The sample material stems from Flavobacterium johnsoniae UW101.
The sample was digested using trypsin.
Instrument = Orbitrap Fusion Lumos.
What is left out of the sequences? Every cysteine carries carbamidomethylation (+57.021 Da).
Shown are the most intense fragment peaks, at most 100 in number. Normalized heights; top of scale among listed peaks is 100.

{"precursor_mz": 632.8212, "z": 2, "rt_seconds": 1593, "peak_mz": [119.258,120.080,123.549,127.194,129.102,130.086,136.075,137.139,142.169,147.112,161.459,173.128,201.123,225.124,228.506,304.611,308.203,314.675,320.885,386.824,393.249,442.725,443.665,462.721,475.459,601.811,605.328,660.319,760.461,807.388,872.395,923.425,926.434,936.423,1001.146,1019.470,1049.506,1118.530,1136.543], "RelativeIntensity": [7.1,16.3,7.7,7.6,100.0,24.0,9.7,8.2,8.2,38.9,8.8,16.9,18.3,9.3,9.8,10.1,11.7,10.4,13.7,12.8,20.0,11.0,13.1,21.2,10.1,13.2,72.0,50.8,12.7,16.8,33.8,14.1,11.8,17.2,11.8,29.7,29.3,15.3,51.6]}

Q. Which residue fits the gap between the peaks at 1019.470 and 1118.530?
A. With a residue mass of 99.068, valine (V) matches the gap of 99.060.

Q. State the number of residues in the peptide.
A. The peptide is 11 residues long.

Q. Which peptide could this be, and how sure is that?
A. KSLESDPDFVK (secure)

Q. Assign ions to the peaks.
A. 120.080 is imm(F) | 129.102 is y1-H2O | 130.086 is y1-NH3 | 147.112 is y1 | 173.128 is int. SL-CO | 201.123 is int. SL | 393.249 is y3 | 605.328 is y5 | 660.319 is b6 | 807.388 is y7 | 872.395 is b8 | 936.423 is y8 | 1019.470 is b9 | 1049.506 is y9 | 1118.530 is b10 | 1136.543 is y10

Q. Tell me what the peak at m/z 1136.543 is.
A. The peak at m/z 1136.543 comes from y10, that is, the last 10 residues (SLESDPDFVK), charge 1+.